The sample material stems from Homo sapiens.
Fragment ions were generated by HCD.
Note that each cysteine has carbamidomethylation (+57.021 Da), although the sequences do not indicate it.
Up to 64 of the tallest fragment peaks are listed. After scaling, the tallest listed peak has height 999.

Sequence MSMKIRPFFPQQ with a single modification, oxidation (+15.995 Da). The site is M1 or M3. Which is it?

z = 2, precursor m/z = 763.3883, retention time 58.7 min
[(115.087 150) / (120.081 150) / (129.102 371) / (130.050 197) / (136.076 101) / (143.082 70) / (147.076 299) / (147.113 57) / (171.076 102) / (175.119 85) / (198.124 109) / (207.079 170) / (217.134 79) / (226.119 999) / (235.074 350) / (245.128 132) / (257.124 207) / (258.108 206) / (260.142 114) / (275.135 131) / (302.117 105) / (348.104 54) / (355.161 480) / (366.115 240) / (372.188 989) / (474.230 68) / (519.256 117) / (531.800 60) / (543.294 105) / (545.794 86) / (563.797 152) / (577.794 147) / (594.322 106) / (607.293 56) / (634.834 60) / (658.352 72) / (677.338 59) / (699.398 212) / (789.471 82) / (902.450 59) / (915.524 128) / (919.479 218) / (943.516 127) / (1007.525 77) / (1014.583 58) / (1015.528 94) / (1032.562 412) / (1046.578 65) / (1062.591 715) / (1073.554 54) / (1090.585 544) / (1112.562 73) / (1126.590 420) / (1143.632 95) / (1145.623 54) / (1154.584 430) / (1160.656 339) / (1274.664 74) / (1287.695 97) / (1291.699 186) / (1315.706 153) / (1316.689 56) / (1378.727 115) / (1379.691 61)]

Answer: M1 (M[Oxidation]SMKIRPFFPQQ). Checked against b2 at 235.074, y10 at 1291.699 and y11 at 1378.727: M1 fits, no fit for M3.

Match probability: 0.99
Ion assignments: [(147.076, "y1 +Q"), (275.135, "y2 +Q"), (372.188, "y3 +P"), (519.256, "y4 +F"), (919.479, "y7 +RPF"), (1032.562, "y8 +I"), (1160.656, "y9 +K"), (1291.699, "y10 +M"), (1378.727, "y11 +S"), (235.074, "b2 +M[Oxidation]S"), (366.115, "b3 +M"), (607.293, "b5 +KI"), (1007.525, "b8 +RPF"), (1154.584, "b9 +F"), (577.794, "b9^2"), (1379.691, "b11 +PQ"), (130.050, "y1-17"), (257.124, "y2-18"), (258.108, "y2-17"), (355.161, "y3-17"), (902.450, "y7-17"), (1015.528, "y8-17"), (1143.632, "y9-17"), (1274.664, "y10-17"), (171.076, "b2-64"), (302.117, "b3-64"), (348.104, "b3-18"), (543.294, "b5-64"), (699.398, "b6-64"), (943.516, "b8-64"), (1090.585, "b9-64"), (207.079, "a2"), (1126.590, "a9"), (198.124, "internal-PQ-28"), (217.134, "internal-PF-28"), (226.119, "internal-PQ"), (245.128, "internal-PF"), (260.142, "internal-MK"), (120.081, "imm F")]